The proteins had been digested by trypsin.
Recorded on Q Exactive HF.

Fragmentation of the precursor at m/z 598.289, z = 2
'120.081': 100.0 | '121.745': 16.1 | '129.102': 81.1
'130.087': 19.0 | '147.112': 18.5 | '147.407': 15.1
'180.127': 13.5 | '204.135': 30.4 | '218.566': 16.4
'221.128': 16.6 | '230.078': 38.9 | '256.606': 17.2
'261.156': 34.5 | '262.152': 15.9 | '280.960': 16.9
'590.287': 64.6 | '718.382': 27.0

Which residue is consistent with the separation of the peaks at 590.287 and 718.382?
A gap of 128.095 fits lysine (K), residue mass 128.095.

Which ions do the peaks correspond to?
{"y1": 147.11, "y2": 204.14, "y3": 261.16, "y7": 590.29, "y8": 718.38, "b3": 230.08, "y1-H2O": 129.10, "y1-NH3": 130.09, "imm F": 120.08}

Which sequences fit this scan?
GGDFTKGNGTGGK
How sure: confident

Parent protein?
Peptidyl-prolyl cis-trans isomerase (Aud_003052, A0A8E0QQ17, Aspergillus udagawae), residues 63 to 75; the same sequence is also encoded elsewhere (other genes: 3).

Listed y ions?
y1, y2, y3, y7 and y8.

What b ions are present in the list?
b3.

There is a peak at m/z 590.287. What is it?
You are looking at y7 at m/z 590.287, which corresponds to the last 7 residues (GNGTGGK), charge 1+.